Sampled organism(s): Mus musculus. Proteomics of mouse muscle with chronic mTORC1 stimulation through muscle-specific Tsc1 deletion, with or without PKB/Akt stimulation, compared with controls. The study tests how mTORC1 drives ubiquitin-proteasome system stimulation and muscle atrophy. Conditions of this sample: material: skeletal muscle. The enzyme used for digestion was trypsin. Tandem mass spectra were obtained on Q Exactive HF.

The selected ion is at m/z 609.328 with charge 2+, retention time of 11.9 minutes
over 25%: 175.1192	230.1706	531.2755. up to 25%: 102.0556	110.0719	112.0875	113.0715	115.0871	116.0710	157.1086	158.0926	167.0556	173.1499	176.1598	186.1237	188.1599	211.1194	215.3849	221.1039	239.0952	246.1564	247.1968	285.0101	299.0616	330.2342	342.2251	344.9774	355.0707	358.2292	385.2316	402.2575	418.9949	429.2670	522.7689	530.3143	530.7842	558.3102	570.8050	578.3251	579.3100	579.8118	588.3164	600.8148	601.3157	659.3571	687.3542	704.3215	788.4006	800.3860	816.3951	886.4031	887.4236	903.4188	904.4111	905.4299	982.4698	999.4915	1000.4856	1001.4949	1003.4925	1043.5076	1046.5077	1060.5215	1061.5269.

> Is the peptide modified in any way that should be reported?
Yes, namely a TMT 6/10/11-plex tag on the N-terminus.

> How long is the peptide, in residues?
The peptide is 8 residues long.

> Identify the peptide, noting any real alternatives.
[TMT6plex]-QAEEEARR
Reliability: high, 98%

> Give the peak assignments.
102.06 = Imm-E; 112.09 = Imm-R-NH3; 157.11 = y1-H2O; 158.09 = y1-NH3; 175.12 = y1; 230.17 = tag ion; 330.23 = a1; 358.23 = b1; 385.23 = y3-NH3; 402.26 = y3; 429.27 = b2; 530.31 = a3; 558.31 = b3; 600.81 = prec-NH3²⁺; 601.32 = prec-NH3²⁺ 13C; 659.36 = a4; 687.35 = b4; 788.40 = a5; 816.40 = b5

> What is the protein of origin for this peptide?
Nexilin (Nexn, Q7TPW1), residues 196 to 203.

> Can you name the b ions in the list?
b1, b2, b3, b4 and b5.